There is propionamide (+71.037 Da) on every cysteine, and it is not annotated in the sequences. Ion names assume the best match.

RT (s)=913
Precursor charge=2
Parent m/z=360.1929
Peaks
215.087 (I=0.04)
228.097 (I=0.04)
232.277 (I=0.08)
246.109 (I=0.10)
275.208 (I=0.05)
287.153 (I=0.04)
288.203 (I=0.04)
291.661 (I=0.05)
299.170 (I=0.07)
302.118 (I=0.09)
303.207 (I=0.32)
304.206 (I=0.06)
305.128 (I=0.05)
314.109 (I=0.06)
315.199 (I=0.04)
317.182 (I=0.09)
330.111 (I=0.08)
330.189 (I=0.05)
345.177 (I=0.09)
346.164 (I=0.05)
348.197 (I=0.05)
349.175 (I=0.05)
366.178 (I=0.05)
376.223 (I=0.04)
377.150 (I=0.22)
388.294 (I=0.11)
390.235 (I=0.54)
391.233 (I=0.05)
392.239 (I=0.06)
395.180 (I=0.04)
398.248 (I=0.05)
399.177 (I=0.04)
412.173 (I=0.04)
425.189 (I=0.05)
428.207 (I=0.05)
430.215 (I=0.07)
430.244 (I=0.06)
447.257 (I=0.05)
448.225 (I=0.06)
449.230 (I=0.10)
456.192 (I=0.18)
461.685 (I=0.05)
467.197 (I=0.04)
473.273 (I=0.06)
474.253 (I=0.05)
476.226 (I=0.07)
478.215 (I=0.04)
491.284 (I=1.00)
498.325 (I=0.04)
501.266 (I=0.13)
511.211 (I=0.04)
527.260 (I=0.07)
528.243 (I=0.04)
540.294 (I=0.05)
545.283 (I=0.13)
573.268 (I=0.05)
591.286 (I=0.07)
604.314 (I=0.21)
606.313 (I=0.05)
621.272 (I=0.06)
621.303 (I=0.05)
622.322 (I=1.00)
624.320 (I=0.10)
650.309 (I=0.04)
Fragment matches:
- 303.207: y3
- 390.235: y4
- 491.284: y5
- 622.322: y6
- 573.268: b6
- 473.273: y5-H2O
- 474.253: y5-NH3
- 604.314: y6-H2O
- 399.177: b4-H2O
- 456.192: b5-H2O
- 228.097: int TSG-H2O
- 246.109: int TSG
- 345.177: int TSGV
- 377.150: int MTSG
Sequence: PMTSGVK
Confidence: 99%
Mods: none
Formula: C30H54N8O10S
Precursor mass error: +4.0 ppm
Bonds covered: 5 of 6
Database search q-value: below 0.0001
Specificity: one end was not made by the enzyme
Order not shown by the fragments: G5-V6

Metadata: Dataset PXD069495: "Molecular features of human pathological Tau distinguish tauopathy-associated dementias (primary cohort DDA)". Material from Homo sapiens was analysed. The sample: material: cerebral cortex; clinical group: Alzheimer disease; extract: sarkosyl-insoluble fraction. Proteins were subjected to digestion with trypsin. MS instrument: timsTOF Pro.